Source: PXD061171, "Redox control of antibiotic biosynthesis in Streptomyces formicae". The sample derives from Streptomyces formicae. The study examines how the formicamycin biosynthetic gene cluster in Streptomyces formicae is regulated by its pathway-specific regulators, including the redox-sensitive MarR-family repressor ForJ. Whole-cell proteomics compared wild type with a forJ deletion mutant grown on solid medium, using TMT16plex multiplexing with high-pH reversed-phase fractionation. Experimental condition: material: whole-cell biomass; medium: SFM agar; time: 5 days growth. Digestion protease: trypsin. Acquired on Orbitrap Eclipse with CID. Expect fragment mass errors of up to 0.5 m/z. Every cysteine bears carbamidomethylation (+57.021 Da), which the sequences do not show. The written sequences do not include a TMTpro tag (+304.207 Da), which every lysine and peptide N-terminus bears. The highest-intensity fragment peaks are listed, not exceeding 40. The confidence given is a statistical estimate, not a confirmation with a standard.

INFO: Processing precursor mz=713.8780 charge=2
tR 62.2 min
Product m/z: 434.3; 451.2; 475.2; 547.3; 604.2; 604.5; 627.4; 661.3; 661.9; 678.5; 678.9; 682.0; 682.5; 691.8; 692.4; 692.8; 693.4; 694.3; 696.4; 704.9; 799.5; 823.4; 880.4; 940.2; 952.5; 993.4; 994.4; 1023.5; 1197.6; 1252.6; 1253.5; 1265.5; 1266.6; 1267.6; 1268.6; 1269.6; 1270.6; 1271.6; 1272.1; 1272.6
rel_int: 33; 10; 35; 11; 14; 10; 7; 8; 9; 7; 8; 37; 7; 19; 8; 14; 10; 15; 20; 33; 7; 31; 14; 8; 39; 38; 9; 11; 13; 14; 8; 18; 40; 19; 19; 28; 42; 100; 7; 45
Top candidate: ELFEEAGTAR (prob. 99%)
Formula: C56[13C]7H100N14[15N]2O21
Intensity explained: 37%
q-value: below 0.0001
Protein match: Malonyl CoA-acyl carrier protein transacylase (KY5_2299c, A0A291Q757)
Location: 982-991
Protein's organism: Streptomyces formicae
Residues whose order the peaks leave open: G7-A9
Peak annotations: 434.3: b1, 475.2: y5, 547.3: b2, 604.2: y6, 694.3: b3, 704.9: prec-H2O++, 823.4: b4, 880.4: y8, 952.5: b5, 993.4: y9, 994.4: y9 isotope, 1023.5: b6, 1252.6: b9, 1253.5: b9 isotope